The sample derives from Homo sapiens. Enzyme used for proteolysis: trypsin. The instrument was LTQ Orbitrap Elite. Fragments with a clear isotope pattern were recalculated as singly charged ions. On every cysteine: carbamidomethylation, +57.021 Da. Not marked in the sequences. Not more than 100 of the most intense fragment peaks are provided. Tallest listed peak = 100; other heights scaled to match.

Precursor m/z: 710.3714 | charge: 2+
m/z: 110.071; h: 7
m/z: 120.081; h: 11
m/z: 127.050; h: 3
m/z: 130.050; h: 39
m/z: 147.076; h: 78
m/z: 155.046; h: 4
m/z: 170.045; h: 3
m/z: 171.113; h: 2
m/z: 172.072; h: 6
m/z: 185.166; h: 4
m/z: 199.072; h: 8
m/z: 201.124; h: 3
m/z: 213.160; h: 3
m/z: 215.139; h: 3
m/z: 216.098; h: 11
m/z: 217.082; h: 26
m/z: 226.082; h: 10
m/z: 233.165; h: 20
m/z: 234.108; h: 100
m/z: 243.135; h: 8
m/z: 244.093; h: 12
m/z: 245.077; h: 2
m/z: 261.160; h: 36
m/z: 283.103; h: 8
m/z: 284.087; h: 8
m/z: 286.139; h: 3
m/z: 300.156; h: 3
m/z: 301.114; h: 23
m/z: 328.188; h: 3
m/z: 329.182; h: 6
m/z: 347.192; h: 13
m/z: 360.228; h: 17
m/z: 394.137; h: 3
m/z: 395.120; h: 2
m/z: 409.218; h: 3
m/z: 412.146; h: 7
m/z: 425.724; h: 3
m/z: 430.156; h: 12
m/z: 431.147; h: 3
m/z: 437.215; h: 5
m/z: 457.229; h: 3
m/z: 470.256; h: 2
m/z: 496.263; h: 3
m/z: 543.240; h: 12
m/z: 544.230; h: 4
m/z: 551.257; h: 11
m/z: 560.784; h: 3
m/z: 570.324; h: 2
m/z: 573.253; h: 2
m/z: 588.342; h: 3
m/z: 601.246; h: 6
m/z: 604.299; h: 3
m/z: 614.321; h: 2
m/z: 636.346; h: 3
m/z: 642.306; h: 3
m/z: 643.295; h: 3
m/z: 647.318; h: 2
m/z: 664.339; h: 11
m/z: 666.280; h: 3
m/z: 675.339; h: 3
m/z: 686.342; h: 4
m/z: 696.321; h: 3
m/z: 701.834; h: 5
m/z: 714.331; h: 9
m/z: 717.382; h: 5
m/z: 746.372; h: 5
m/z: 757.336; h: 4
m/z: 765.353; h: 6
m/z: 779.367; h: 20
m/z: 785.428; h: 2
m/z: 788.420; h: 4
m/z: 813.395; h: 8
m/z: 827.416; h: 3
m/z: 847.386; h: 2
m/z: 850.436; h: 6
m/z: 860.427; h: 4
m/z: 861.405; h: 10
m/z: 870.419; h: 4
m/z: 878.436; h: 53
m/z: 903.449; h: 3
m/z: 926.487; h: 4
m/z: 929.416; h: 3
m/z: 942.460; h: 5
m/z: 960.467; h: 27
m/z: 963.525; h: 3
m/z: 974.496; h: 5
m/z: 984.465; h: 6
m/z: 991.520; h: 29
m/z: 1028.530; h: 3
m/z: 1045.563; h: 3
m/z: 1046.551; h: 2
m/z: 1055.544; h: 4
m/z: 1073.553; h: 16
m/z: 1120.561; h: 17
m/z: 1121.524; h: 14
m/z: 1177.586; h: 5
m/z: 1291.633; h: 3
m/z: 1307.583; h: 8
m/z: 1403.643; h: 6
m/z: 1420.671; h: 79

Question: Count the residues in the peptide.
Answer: It has 13 residues.

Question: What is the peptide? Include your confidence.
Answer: {"FLVLDEADGLLSQ": "almost certain, 99%"}

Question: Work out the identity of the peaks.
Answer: 120.081 (immonium F); 130.050 (y1-NH3); 147.076 (y1); 171.113 (GL internal); 185.166 (LV-CO internal); 201.124 (LS internal); 213.160 (LV internal); 216.098 (y2-H2O); 217.082 (y2-NH3); 233.165 (a2); 234.108 (y2); 244.093 (ADG internal); 245.077 (DE internal); 261.160 (b2); 286.139 (DGL internal); 328.188 (VLD internal); 329.182 (y3-H2O); 347.192 (y3); 360.228 (b3); 457.229 (VLDE internal); 570.324 (b5-H2O); 588.342 (b5); 686.342 (y7-NH3); 717.382 (b6); 788.420 (b7); 903.449 (b8); 929.416 (y9-H2O); 942.460 (b9-H2O); 960.467 (b9); 1045.563 (a10); 1055.544 (b10-H2O); 1073.553 (b10)

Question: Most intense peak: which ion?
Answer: Ion: y2. m/z: 234.108. Corresponds to the last 2 residues (SQ), charge 1+.

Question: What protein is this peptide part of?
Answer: ATP-dependent RNA helicase DDX1 (DDX1, Q92499), residues 366 to 378.